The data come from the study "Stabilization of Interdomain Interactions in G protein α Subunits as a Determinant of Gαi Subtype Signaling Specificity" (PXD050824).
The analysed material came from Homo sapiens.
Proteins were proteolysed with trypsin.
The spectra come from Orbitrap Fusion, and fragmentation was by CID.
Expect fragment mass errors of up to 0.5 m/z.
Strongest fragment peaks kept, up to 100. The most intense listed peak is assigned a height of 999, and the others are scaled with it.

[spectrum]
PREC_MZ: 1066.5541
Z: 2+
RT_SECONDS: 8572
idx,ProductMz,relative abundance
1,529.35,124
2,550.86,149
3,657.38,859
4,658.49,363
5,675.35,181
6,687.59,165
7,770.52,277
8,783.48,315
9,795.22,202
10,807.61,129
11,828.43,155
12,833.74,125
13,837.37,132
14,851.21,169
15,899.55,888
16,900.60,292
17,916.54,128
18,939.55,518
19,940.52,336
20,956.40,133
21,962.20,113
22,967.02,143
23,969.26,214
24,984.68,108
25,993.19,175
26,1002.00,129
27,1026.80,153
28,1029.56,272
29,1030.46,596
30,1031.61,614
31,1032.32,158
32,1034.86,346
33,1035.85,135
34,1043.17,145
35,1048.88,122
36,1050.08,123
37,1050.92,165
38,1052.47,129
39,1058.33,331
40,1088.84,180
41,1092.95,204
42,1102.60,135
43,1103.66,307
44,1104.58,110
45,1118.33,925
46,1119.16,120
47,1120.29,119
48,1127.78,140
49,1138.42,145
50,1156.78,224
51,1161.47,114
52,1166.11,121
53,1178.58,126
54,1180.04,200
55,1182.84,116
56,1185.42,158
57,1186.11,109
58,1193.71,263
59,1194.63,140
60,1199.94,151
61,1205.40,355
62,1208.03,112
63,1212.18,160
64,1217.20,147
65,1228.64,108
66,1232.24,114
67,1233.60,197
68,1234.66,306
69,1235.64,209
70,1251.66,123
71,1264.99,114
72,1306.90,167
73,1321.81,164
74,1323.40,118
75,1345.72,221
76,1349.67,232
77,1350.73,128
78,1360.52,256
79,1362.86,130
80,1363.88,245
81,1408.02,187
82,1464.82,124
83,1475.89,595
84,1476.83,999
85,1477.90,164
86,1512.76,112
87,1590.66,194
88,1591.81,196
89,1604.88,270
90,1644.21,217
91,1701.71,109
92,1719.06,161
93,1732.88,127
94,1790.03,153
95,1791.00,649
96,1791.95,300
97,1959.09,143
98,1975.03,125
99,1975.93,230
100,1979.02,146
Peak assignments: {"y6+": 783.48, "y8+": 939.55, "y9+": 1102.60, "y10+": 1233.60, "y12+": 1475.89, "y13+": 1590.66, "y15+": 1790.03, "b4+": 657.38, "b5+": 770.52, "b6+": 899.55, "b7+": 1030.46, "b8+": 1193.71, "b10+": 1349.67, "y11-NH3+": 1345.72, "b4+ M+1": 658.49, "b6+ M+1": 900.60, "y8+ M+1": 940.52, "b8+ M+1": 1194.63, "b10+ M+1": 1350.73, "y13+ M+1": 1591.81}
Assignment: [+229.1629]-IAQDLEMYGVNYFAIR
Confidence: very strong
PTMs: a TMT 6/10/11-plex tag on the N-terminus
Calculated monoisotopic mass: 2131.0975 Da
Precursor mass error: -1.8 ppm
Share of listed intensity explained: 30%
Bond coverage: 8 of 15
Protein match: Merlin (NF2, P35240)
Residues: 210-225
Organism: Homo sapiens
Observed mass: 2131.094 Da
Order taken from the database: A2-Q3, G9-V10, N11-R16